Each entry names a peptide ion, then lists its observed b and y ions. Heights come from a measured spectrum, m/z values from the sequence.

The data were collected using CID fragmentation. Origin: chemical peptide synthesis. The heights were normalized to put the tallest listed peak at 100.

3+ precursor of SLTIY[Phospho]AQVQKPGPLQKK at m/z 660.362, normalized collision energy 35
201.123 -> I=3.0 b2
302.171 -> I=4.0 b3
384.242 -> I=1.0 y7^2+
448.290 -> I=4.0 y8^2+
512.319 -> I=1.0 y9^2+
561.853 -> I=6.0 y10^2+
613.403 -> I=1.0 y5
625.883 -> I=5.0 y11^2+
767.477 -> I=10.0 y7
782.916 -> I=56.0 y13^2+
839.458 -> I=57.0 y14^2+
889.982 -> I=100.0 y15^2+
895.572 -> I=1.0 y8
916.987 -> I=1.0 b16^2+

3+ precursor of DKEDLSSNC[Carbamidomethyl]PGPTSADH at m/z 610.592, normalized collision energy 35
244.129 -> I=2.0 b2
271.104 -> I=2.0 y2
314.140 -> I=11.0 y6^2+
342.141 -> I=2.0 y3
373.172 -> I=3.0 b3
391.177 -> I=61.0 y8^2+
429.173 -> I=5.0 y4
445.199 -> I=9.0 b8^2+
471.193 -> I=22.0 y9^2+
488.199 -> I=5.0 b4
525.214 -> I=49.0 b9^2+
528.214 -> I=9.0 y10^2+
530.221 -> I=4.0 y5
571.730 -> I=9.0 y11^2+
573.740 -> I=7.0 b10^2+
601.283 -> I=37.0 b5
602.251 -> I=17.0 b11^2+
627.273 -> I=31.0 y6
671.788 -> I=6.0 y13^2+
684.295 -> I=16.0 y7
688.315 -> I=11.0 b6
701.301 -> I=2.0 b13^2+
729.302 -> I=2.0 y14^2+
744.817 -> I=2.0 b14^2+
775.347 -> I=7.0 b7
780.336 -> I=2.0 b15^2+
781.348 -> I=100.0 y8
793.823 -> I=19.0 y15^2+
837.849 -> I=1.0 b16^2+
889.390 -> I=9.0 b8
941.378 -> I=4.0 y9
1049.420 -> I=22.0 b9
1203.495 -> I=2.0 b11

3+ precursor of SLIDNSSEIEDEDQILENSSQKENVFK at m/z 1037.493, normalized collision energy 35
429.234 -> I=3.0 b4
507.293 -> I=1.0 y4
533.780 -> I=1.0 y9^2+
543.277 -> I=2.0 b5
590.801 -> I=3.0 y10^2+
630.309 -> I=4.0 b6
655.323 -> I=6.0 y11^2+
711.865 -> I=8.0 y12^2+
768.407 -> I=2.0 y13^2+
832.436 -> I=4.0 y14^2+
846.384 -> I=3.0 b8
889.950 -> I=4.0 y15^2+
954.471 -> I=11.0 y16^2+
959.468 -> I=18.0 b9
1011.984 -> I=28.0 y17^2+
1076.506 -> I=77.0 y18^2+
1088.511 -> I=2.0 b10
1133.048 -> I=68.0 y19^2+
1197.569 -> I=34.0 y20^2+
1203.538 -> I=2.0 b11
1241.085 -> I=80.0 y21^2+
1284.601 -> I=51.0 y22^2+
1309.638 -> I=2.0 y11
1332.580 -> I=9.0 b12
1341.622 -> I=43.0 y23^2+
1399.136 -> I=100.0 y24^2+
1422.722 -> I=1.0 y12
1447.607 -> I=10.0 b13
1455.678 -> I=33.0 y25^2+
1663.865 -> I=1.0 y14

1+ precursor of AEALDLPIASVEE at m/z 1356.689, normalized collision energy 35
534.241 -> I=1.0 y5
613.319 -> I=4.0 b6
710.372 -> I=5.0 b7
744.377 -> I=37.0 y7
823.456 -> I=10.0 b8
857.461 -> I=9.0 y8
894.493 -> I=17.0 b9
972.488 -> I=1.0 y9
981.525 -> I=14.0 b10
1080.594 -> I=19.0 b11
1085.573 -> I=3.0 y10
1156.610 -> I=3.0 y11
1209.636 -> I=100.0 b12

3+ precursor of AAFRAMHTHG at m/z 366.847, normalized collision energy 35
143.081 -> I=5.0 b2
213.098 -> I=2.0 y2
226.106 -> I=2.0 y4^2+
314.146 -> I=3.0 y3
327.145 -> I=2.0 y6^2+
393.197 -> I=2.0 b7^2+
405.195 -> I=3.0 y7^2+
451.205 -> I=5.0 y4
478.730 -> I=100.0 y8^2+
512.251 -> I=2.0 b9^2+
514.248 -> I=26.0 y9^2+
648.329 -> I=2.0 b6

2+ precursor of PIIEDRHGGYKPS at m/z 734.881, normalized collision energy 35
324.228 -> I=2.0 b3
331.198 -> I=3.0 y3
453.271 -> I=3.0 b4
488.254 -> I=2.0 b9^2+
568.298 -> I=8.0 b5
569.786 -> I=19.0 b10^2+
608.304 -> I=3.0 y6
629.812 -> I=11.0 y11^2+
633.833 -> I=100.0 b11^2+
682.359 -> I=12.0 b12^2+
686.354 -> I=4.0 y12^2+
724.399 -> I=2.0 b6
745.363 -> I=2.0 y7
861.458 -> I=6.0 b7
901.464 -> I=13.0 y8
918.479 -> I=3.0 b8
975.501 -> I=3.0 b9
1016.491 -> I=4.0 y9
1138.564 -> I=10.0 b10
1145.533 -> I=3.0 y10
1258.617 -> I=2.0 y11
1266.659 -> I=15.0 b11

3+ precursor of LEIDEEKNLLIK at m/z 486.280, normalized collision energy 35
243.134 -> I=34.8 b2
243.686 -> I=4.5 y4^2+
260.197 -> I=1.5 y2
356.218 -> I=1.5 b3
373.281 -> I=1.5 y3
429.216 -> I=16.7 b7^2+
471.245 -> I=3.0 b4
493.798 -> I=6.1 y8^2+
551.311 -> I=10.6 y9^2+
599.322 -> I=3.0 b10^2+
600.288 -> I=6.1 b5
607.853 -> I=100.0 y10^2+
672.374 -> I=53.0 y11^2+